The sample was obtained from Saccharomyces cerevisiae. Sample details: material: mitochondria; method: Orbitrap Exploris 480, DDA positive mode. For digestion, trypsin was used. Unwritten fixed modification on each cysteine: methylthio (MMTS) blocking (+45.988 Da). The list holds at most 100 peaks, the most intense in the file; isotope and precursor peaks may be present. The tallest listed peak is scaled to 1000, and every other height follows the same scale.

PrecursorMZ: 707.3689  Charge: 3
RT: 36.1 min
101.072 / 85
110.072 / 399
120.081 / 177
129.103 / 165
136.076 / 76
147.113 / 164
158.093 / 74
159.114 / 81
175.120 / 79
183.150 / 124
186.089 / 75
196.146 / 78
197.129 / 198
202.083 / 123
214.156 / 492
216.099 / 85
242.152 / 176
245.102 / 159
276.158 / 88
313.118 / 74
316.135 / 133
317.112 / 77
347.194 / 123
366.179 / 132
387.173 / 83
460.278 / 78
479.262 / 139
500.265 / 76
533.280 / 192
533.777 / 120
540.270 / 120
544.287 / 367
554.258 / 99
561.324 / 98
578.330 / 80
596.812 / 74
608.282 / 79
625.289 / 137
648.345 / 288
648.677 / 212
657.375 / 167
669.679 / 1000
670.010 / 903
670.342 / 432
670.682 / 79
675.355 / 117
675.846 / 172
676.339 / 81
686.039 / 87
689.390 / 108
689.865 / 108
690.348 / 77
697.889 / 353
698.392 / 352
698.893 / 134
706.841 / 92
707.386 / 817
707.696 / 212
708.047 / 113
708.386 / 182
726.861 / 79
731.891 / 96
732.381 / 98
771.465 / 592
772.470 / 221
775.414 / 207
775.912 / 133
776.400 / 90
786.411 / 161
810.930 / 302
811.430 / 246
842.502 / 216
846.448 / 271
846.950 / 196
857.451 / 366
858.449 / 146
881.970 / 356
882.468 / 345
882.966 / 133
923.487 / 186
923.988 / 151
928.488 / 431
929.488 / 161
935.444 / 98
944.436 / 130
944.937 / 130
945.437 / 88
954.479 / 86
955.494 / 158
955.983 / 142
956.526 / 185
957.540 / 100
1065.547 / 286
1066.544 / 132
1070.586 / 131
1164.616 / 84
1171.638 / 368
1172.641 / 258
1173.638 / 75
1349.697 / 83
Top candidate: IPM(ox)AAASIGQVHAAELPSGQR
Match confidence: very strong
PTMs: oxidation on M3
Elemental formula: C90H150N28O29S
Theoretical neutral mass: 2119.0844 Da
Intensity explained: 49%
Cleavages seen: 16 of 20
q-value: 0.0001
Protein: Atypical kinase COQ8, mitochondrial (COQ8, P27697)
Position in protein: 192-212
Observed mass: 2119.085 Da
Matched peaks: imm Q (101.072), imm H (110.072), y1-NH3 (158.093), y1 (175.120), a2 (183.150), internal PM(ox)A (316.135), internal PM(ox)AA (387.173), b5 (500.265), y10++ (533.280), y10++ isotope (533.777), y5 (544.287), b12++ (596.812), y6 (657.375), y20+++ (669.679), y20+++ isotope (670.010), y20+++ 2nd isotope (670.342), y20+++ 3rd isotope (670.682), y13++ (675.355), precursor-CH4SO+++ (686.039), y14++ (731.891), b15++ (732.381), y15++ (775.414), y15++ isotope (775.912), y7 (786.411), y16++ (810.930), y16++ isotope (811.430), y17++ (846.448), y17++ isotope (846.950), y8 (857.451), y8 isotope (858.449), y18++ (881.970), y18++ isotope (882.468), y18++ 2nd isotope (882.966), y19-CH4SO++ (923.487), y19-CH4SO++ isotope (923.988), y9 (928.488), y9 isotope (929.488), y19++ (955.494), y10 (1065.547), y10 isotope (1066.544), y11 (1164.616), y13 (1349.697)
Probably mixed in: QITNNAPLTLAEK (2+, m/z 706.89): y1 (147.113), b2 (242.152), y2 (276.158), y3 (347.194), y4 (460.278), y5 (561.324), y7 (771.465), y8 (842.502), y10 (1070.586), y11 (1171.638)